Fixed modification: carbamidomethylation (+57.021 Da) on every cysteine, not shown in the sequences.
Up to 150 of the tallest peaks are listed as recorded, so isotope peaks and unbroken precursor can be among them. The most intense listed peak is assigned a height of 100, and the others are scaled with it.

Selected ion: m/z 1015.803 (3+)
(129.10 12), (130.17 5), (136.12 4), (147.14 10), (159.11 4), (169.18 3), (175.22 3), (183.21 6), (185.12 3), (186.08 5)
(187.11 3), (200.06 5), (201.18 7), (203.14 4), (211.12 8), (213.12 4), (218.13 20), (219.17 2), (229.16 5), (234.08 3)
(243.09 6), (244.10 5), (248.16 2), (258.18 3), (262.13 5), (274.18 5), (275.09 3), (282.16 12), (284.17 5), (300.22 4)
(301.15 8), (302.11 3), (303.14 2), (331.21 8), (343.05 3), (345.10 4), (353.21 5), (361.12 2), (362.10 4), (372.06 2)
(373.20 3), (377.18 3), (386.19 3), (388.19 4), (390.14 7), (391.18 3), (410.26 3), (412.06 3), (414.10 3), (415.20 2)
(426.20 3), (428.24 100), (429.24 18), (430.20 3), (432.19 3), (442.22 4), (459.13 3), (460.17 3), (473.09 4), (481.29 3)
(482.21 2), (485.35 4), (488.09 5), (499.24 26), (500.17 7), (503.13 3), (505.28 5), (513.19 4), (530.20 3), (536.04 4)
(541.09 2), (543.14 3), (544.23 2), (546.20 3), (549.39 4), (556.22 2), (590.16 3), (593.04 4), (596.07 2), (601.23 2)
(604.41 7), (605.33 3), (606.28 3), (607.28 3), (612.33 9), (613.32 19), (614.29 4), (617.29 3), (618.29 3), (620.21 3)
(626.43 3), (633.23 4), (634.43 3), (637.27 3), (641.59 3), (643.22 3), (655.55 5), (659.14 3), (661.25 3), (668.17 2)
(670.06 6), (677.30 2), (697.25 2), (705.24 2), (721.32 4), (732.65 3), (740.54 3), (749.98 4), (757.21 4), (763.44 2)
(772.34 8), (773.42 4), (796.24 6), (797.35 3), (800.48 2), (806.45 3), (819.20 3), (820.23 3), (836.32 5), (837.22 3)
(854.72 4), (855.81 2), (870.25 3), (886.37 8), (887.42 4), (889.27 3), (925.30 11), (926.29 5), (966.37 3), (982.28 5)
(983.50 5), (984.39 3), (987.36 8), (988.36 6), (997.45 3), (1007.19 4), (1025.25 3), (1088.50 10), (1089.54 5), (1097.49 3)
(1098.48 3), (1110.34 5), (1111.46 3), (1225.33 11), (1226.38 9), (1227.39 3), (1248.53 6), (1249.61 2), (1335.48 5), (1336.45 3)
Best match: GANFDKYEGQDIVSN(deam)ASCTTNCLAPLAK (moderate); or GANFDKYEGQ(deam)DIVSNASCTTNCLAPLAK (very weak)
The fragments leave the site open.
Neutral mass: 3044.387 Da
Fragment assignments, assuming the first: 147.14: y1 +K, 218.13: y2 +A, 331.21: y3 +L, 428.24: y4 +P, 499.24: y5 +A, 612.33: y6 +L, 772.34: y7 +C, 886.37: y8 +N, 987.36: y9 +T, 1088.50: y10 +T, 1248.53: y11 +C, 1335.48: y12 +S, 243.09: b3 +GAN, 390.14: b4 +F, 633.23: b6 +DK, 925.30: b8 +YE, 982.28: b9 +G, 1110.34: b10 +Q, 1225.33: b11 +D, 613.32: b11++, 129.10: b2 or y1-H2O, 429.24: y4 iso1, 500.17: y5 iso1, 773.42: y7 iso1, 887.42: y8 iso1, 926.29: b8 iso1, 988.36: y9 iso1, 1089.54: y10 iso1, 1111.46: b10 iso1, 1226.38: b11 iso1, 1249.61: y11 iso1, 1336.45: y12 iso1

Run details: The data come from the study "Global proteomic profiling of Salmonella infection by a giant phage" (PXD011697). organism=Salmonella phage SPN3US. Sample details: material: cells; medium: M9CA medium with glucose. Peptides were generated by digestion with trypsin. Analysis was carried out on Orbitrap Fusion Lumos. Fragment m/z values are accurate only to about 0.5.